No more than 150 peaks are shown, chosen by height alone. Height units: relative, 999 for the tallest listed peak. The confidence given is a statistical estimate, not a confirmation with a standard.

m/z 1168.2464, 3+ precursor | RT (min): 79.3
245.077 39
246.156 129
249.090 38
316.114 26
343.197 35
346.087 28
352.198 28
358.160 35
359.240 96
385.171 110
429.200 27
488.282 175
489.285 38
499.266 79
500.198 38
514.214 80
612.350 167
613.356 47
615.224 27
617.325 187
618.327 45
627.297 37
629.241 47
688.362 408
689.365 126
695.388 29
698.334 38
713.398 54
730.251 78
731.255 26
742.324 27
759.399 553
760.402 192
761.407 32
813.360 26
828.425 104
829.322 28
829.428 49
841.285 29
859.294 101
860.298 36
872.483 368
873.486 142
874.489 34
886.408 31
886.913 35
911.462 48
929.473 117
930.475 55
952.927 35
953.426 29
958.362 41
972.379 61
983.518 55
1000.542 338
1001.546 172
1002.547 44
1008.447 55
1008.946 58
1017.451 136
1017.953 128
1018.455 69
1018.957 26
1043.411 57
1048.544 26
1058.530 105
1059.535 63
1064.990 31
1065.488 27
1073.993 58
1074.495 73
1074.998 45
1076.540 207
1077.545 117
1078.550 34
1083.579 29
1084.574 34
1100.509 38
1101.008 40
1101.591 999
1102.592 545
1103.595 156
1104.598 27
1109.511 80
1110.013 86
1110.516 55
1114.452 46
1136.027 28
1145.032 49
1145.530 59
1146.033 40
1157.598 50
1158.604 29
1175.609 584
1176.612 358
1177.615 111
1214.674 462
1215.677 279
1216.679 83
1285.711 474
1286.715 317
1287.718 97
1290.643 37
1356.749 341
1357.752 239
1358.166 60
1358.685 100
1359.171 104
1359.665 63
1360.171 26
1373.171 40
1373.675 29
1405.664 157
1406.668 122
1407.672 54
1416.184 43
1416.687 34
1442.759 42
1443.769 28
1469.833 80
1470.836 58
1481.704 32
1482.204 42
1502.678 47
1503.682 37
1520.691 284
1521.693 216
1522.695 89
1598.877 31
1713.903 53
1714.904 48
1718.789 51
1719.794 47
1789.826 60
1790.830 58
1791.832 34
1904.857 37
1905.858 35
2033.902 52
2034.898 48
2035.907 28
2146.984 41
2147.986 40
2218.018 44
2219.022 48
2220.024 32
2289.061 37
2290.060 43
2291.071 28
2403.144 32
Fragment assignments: 246.156 = y2 +AR, 359.240 = y3 +I, 488.282 = y4 +E, 617.325 = y5 +E, 688.362 = y6 +A, 759.399 = y7 +A, 872.483 = y8 +L, 1000.542 = y9 +Q, 1101.591 = y10 +T, 1214.674 = y11 +I, 1285.711 = y12 +A, 1356.749 = y13 +A, 1469.833 = y14 +L, 1598.877 = y15 +E, 1713.903 = y16 +D, 352.198 = b3 +HTL, 499.266 = b4 +F, 612.350 = b5 +I, 713.398 = b6 +T, 828.425 = b7 +D, 929.473 = b8 +T, 1076.540 = b9 +F, 1175.609 = b10 +V, 1290.643 = b11 +N(+0.98), 1405.664 = b12 +D, 1520.691 = b13 +D, 1718.789 = b15 +PT, 1789.826 = b16 +A, 1904.857 = b17 +D, 952.927 = b17 2+, 2033.902 = b18 +E, 1017.451 = b18 2+, 2146.984 = b19 +L, 1073.993 = b19 2+, 2218.018 = b20 +A, 1109.511 = b20 2+, 2289.061 = b21 +A, 1145.032 = b21 2+, 983.518 = y9-NH3, 1083.579 = y10-H2O, 695.388 = b6-H2O, 911.462 = b8-H2O, 1058.530 = b9-H2O, 1157.598 = b10-H2O, 1502.678 = b13-H2O, 886.408 = b16-H2O 2+, 1008.447 = b18-H2O 2+, 1064.990 = b19-H2O 2+, 1100.509 = b20-H2O 2+, 1136.027 = b21-H2O 2+, 1048.544 = a9, 245.077 = int. DE, 316.114 = int. ADE, 343.197 = int. ITQ, 346.087 = int. N(+0.98)DD, 358.160 = int. DEL, 385.171 = int. DPTA, 429.200 = int. ADEL, 514.214 = int. PTADE, 627.297 = int. PTADEL, 489.285 = y4 isotope, 613.356 = b5 isotope, 618.327 = y5 isotope, 689.365 = y6 isotope, 760.402 = y7 isotope, 761.407 = y7 2nd isotope, 829.428 = b7 isotope, 873.486 = y8 isotope, 874.489 = y8 2nd isotope, 886.913 = b16-H2O 2+ isotope, 930.475 = b8 isotope, 953.426 = b17 2+ isotope, 1001.546 = y9 isotope, 1002.547 = y9 2nd isotope, 1008.946 = b18-H2O 2+ isotope, 1017.953 = b18 2+ isotope, 1018.455 = b18 2+ 2nd isotope, 1018.957 = b18 2+ 3rd isotope, 1059.535 = b9-H2O isotope, 1065.488 = b19-H2O 2+ isotope, 1074.495 = b19 2+ isotope, 1074.998 = b19 2+ 2nd isotope, 1077.545 = b9 isotope, 1078.550 = b9 2nd isotope, 1084.574 = y10-H2O isotope, 1101.008 = b20-H2O 2+ isotope, 1102.592 = y10 isotope, 1103.595 = y10 2nd isotope, 1104.598 = y10 3rd isotope, 1110.013 = b20 2+ isotope, 1110.516 = b20 2+ 2nd isotope, 1145.530 = b21 2+ isotope, 1146.033 = b21 2+ 2nd isotope, 1158.604 = b10-H2O isotope, 1176.612 = b10 isotope, 1177.615 = b10 2nd isotope, 1215.677 = y11 isotope, 1216.679 = y11 2nd isotope, 1286.715 = y12 isotope, 1287.718 = y12 2nd isotope, 1357.752 = y13 isotope, 1406.668 = b12 isotope, 1407.672 = b12 2nd isotope, 1470.836 = y14 isotope, 1503.682 = b13-H2O isotope, 1521.693 = b13 isotope, 1522.695 = b13 2nd isotope, 1714.904 = y16 isotope, 1719.794 = b15 isotope, 1790.830 = b16 isotope, 1791.832 = b16 2nd isotope, 1905.858 = b17 isotope, 2034.898 = b18 isotope, 2035.907 = b18 2nd isotope, 2147.986 = b19 isotope, 2219.022 = b20 isotope, 2220.024 = b20 2nd isotope, 2290.060 = b21 isotope, 2291.071 = b21 2nd isotope
Assignment: HTLFITDTFVN(+0.98)DDPTADELAAITQLAAEEIAR - secure
Formula: C154H240N38O55
Precursor error: +0.6 ppm
Explained intensity: 90%
Bonds covered: 27 of 31
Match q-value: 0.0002
Source protein: Malic enzyme (NADP) (maeB, Q0KCX7)
Residues: 606-637
Observed mass: 3501.717 Da
Order not fixed by the main ion series: H1-L3, P14-T15, A31-R32

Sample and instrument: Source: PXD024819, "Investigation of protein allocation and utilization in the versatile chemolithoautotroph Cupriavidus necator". Species: Cupriavidus necator H16. The sample: strain: H16 (DSM 428); genome: GCA_000009285.2; material: whole cells; setting: chemostat steady state; medium: minimal medium, ammonium limitation (fructose carbon source); dilution rate: 0.25 per hour. Proteolysis: trypsin. Spectra from Q Exactive HF, fragmentation method HCD.